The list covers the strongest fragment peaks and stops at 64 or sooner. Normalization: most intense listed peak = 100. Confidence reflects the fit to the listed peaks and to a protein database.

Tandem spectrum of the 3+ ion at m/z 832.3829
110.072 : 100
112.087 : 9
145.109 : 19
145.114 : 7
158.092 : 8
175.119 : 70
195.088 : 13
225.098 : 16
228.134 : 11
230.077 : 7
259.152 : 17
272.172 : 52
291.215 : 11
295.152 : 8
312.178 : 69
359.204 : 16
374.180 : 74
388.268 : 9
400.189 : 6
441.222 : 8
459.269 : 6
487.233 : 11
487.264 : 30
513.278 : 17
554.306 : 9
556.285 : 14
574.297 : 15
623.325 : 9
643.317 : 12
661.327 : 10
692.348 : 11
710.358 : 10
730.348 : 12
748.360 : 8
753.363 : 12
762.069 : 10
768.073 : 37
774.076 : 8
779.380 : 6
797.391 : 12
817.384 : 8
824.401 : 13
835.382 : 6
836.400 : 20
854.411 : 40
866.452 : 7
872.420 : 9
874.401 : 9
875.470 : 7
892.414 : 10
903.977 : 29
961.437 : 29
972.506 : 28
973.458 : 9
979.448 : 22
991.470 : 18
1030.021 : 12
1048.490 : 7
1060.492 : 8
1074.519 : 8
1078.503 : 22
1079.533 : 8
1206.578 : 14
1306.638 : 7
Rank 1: (itraq4)-NDLSSSSGSLNLSHGSSS(ph)LEHR (confidence 90%) / (itraq4)-NDLSSSSGSLNLSHGSS(ph)SLEHR (confidence 5%)
Too few site-determining ions to place the modification firmly.
Mods: an iTRAQ 4-plex tag on the N-terminus and phosphorylation on S18 | Precursor mass error: +2.5 ppm | Backbone bonds with an ion: 13 of 21 | Protein: Rho guanine nucleotide exchange factor 10 (Arhgef10, Q8C033) | Taxon: Mus musculus | Measured neutral mass: 2494.127 Da
Ions assigned (best match): y1 = 175.119 | y2 = 312.178 | y3 = 441.222 | y4 = 554.306 | y16++ = 874.401 | b1 = 259.152 | b2 = 374.180 | b3 = 487.264 | b4 = 574.297 | b5 = 661.327 | b6 = 748.360 | b8 = 892.414 | b9 = 979.448 | b11 = 1206.578 | y1-NH3 = 158.092 | y2-NH3 = 295.152 | y5-H3PO4 = 623.325 | y6-H3PO4 = 710.358 | y7-H3PO4 = 797.391 | y8-H3PO4 = 854.411 | y9-H3PO4 = 991.470 | y10-H3PO4 = 1078.503 | b4-H2O = 556.285 | b5-H2O = 643.317 | b6-H2O = 730.348 | b7-H2O = 817.384 | b10-H2O = 1074.519 | a3 = 459.269 | int. HG = 195.088 | int. SH = 225.098 | int. LN = 228.134 | Imm-H = 110.072 | Imm-R-NH3 = 112.087 | whole tag = 145.109

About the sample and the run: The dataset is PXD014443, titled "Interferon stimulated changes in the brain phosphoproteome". The sample was taken from Mus musculus. Experimental condition: material: primary astrocytes; extract: singly phosphorylated peptides; fraction: 2. Digestion protease: trypsin. Instrument = Q Exactive.